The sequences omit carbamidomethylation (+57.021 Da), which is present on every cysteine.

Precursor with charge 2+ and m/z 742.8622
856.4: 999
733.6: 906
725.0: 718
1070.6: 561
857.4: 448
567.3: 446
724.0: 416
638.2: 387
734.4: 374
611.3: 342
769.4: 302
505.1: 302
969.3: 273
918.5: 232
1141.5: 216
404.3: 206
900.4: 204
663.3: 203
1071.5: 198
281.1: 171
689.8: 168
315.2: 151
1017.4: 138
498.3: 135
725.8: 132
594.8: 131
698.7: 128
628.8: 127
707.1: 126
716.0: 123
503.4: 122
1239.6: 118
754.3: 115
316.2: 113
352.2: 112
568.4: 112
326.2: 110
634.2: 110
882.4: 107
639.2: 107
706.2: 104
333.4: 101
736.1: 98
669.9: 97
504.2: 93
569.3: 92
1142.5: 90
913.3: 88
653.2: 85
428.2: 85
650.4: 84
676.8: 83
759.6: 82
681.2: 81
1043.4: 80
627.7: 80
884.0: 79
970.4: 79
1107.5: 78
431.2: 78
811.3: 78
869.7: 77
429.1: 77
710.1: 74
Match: AGAGSATLSMAYASAR [confident]
Theoretical neutral mass: 1483.7089 Da
Mass error: +0.6 ppm
Matched intensity: 51%
Observed mass: 1483.710 Da
Residues the ladder does not order: A1-S5, T7-L8, A15-R16
Ions assigned: 333.4 y3, 404.3 y4, 567.3 y5, 638.2 y6, 769.4 y7, 856.4 y8, 1070.6 y10, 1141.5 y11, 918.5 b11, 1239.6 b14, 315.2 y3-H2O, 326.2 b5-H2O, 498.3 b7-H2O, 611.3 b8-H2O, 900.4 b11-H2O, 733.6 prec-H2O^2, 568.4 y5 iso1, 639.2 y6 iso1, 857.4 y8 iso1, 1071.5 y10 iso1, 1142.5 y11 iso1

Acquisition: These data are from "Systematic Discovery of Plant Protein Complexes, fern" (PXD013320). Source species: Ceratopteris richardii. The sample: run type: fraction series; material: frond extract; extract: native extract, size exclusion chromatography. enzyme=trypsin. Measurements were performed with Orbitrap Fusion as the instrument. MS2 resolution: low (0.5 m/z tolerance).